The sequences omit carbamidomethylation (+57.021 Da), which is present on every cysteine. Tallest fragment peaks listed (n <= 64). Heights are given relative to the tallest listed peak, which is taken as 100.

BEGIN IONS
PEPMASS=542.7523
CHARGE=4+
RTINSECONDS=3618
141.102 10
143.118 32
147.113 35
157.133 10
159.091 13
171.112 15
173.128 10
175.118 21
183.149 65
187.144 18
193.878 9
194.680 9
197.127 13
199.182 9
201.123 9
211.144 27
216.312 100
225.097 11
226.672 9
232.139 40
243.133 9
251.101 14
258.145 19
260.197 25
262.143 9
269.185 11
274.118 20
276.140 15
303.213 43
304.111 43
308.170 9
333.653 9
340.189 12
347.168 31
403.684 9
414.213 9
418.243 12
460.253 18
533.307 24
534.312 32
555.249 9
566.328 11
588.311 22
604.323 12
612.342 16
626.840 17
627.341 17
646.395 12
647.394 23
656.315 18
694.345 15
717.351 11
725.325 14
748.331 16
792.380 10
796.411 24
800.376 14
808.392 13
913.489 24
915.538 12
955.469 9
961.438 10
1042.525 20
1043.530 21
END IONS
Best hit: HYIHDLSSEMFNEFDKR
Assignment confidence: probable, 90%
Chemical formula: C96H138N26O30S; Theoretical neutral mass: 2166.9793 Da; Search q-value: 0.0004; Order taken from the database: H1-I3, L6-M10, E13-F14
Peak assignments:
175.118	y1+
276.140	b4++
303.213	y2+
333.653	b5++
414.213	b3+
418.243	y3+
694.345	y5+
808.392	y6+
955.469	y7+

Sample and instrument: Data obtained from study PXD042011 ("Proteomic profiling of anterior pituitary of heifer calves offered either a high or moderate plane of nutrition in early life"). Sample from Bos taurus. Sample details: material: anterior pituitary; time: 21 weeks of age. Proteolysis was carried out with trypsin. Which instrument and fragmentation? Q Exactive HF and HCD.